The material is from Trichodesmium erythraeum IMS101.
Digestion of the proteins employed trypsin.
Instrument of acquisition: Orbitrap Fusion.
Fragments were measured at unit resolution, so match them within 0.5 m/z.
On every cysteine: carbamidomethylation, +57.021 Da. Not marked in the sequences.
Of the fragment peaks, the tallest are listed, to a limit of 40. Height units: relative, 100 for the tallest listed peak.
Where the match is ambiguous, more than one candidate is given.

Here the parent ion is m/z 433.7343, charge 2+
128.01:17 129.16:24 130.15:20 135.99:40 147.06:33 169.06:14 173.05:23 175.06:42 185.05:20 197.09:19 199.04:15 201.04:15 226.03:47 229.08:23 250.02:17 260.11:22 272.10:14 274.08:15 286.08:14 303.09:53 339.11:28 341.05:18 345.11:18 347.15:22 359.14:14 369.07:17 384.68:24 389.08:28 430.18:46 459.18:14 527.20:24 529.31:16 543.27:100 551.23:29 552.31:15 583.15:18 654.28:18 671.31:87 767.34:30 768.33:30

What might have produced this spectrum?
VTDGFSIK [0.99]

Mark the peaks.
147.06 y1 | 767.34 y7 | 551.23 y5 | 173.05 a2 | 347.15 y3 | 260.11 y2 | 345.11 a4 | 201.04 b2

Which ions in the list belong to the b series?
b2.